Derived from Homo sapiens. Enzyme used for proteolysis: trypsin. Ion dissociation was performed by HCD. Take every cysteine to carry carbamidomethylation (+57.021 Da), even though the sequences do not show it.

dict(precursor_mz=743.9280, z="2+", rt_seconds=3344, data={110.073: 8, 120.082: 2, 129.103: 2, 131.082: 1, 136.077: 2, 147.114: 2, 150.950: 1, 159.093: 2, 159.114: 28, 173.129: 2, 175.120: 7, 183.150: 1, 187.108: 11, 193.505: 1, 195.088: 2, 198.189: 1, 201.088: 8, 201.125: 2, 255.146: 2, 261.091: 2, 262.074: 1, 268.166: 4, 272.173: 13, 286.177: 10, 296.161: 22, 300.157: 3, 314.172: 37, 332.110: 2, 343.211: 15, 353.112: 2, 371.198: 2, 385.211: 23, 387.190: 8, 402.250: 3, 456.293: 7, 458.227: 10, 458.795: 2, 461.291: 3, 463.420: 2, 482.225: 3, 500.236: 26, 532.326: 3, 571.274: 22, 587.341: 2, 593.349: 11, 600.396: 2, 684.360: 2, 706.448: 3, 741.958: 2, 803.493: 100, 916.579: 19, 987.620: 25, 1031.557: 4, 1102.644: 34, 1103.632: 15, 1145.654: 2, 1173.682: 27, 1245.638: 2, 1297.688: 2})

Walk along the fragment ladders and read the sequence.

The neutral mass is 1485.841 Da for the 2+ precursor at m/z 743.9280.

Stepping through the y ions from the C-terminus, beginning from water plus a proton (19.018):
y1 175.120: +156.102 = R
y2 272.173: +97.053 = P
y3 343.211: +71.038 = A
y4 456.293: +113.082 = L/I
y5 593.349: +137.056 = H
y6 706.448: +113.099 = L/I
y7 803.493: +97.045 = P
y8 916.579: +113.086 = L/I
y9 987.620: +71.041 = A
y10 1102.644: +115.024 = D
y11 1173.682: +71.038 = A
Remaining mass between the last y ion and MH+: 313.17 = an unresolved gap

Reading from the N-terminal end, the b series starts at a proton (1.007):
b2 201.088: +200.081 = a gap that could be A + E
b3 314.172: +113.084 = L/I
b4 385.211: +71.039 = A
b5 500.236: +115.025 = D
b6 571.274: +71.038 = A
b7 684.360: +113.086 = L/I
b(n) 1031.557: +347.197 = an unresolved gap

The steps fix (200.081 Da)LADALPLHLAPR, where a mass stands for residues that they leave open. Any L could be I.

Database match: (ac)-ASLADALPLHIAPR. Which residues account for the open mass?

200.081 Da is (ac)-AS, whose residues add up to 200.080.
Whole peptide: calculated 1485.830 Da, measured 1485.841.

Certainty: 0.99
Peaks accounted for: 110.073 = imm(H); 173.129 = int SL-CO; 175.120 = y1; 201.088 = b2; 201.125 = int SL; 255.146 = y2-NH3; 272.173 = y2; 286.177 = a3; 296.161 = b3-H2O; 300.157 = int LAD; 314.172 = b3; 343.211 = y3; 385.211 = b4; 387.190 = int SLAD; 402.250 = y7^2; 456.293 = y4; 458.795 = y8^2; 461.291 = int LPLH; 482.225 = b5-H2O; 500.236 = b5; 532.326 = int PLHIA; 571.274 = b6; 587.341 = y11^2; 593.349 = y5; 684.360 = b7; 706.448 = y6; 803.493 = y7; 916.579 = y8; 987.620 = y9; 1031.557 = b10; 1102.644 = y10; 1173.682 = y11